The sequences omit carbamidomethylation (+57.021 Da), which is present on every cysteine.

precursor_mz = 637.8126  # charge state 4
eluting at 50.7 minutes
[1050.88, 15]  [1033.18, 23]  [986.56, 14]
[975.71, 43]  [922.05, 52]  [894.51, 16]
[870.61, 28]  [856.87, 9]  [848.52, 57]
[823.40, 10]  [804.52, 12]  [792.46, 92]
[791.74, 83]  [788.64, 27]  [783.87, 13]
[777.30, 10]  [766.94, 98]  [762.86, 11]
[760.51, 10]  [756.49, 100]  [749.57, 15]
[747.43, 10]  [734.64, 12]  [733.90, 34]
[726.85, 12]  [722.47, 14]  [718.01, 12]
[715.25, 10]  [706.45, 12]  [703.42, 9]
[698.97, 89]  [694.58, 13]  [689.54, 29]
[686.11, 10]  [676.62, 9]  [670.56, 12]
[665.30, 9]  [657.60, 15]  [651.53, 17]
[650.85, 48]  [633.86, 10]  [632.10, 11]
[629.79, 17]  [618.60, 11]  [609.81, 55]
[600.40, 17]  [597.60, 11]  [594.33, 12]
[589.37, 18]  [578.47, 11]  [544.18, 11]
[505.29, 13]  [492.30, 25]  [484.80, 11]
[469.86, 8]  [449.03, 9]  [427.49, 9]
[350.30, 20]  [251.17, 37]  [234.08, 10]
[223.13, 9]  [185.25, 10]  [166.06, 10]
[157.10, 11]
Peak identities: 223.13 -> a2, 251.17 -> b2, 350.30 -> b3, 427.49 -> b7++, 492.30 -> y7++, 578.47 -> b5, 609.81 -> b17+++, 633.86 -> b12++, 670.56 -> y11++, 698.97 -> y12++, 706.45 -> b6, 722.47 -> y5, 733.90 -> y19+++, 756.49 -> y13++, 766.94 -> y20+++, 791.74 -> y14++, 848.52 -> y15++, 922.05 -> y16++, 1050.88 -> y18++
Potential peptides:
1) LHVVEKFLADGGSPDTCDEFRR, high, 99%
PTMs: only the fixed ones | Molecular formula: C110H170N32O36S | Bonds covered: 13 of 21 | Protein: Ankyrin repeat domain-containing protein 2 (ANKRD2, A0A6J0V636) | Protein's organism: Pogona vitticeps | Neutral mass: 2547.221 Da

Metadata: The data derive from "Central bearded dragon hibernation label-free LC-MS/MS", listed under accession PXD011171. Origin (species): Pogona vitticeps. Digestion enzyme: trypsin. Note that the instrument was Orbitrap Fusion Lumos. Fragment tolerance: 0.5 m/z.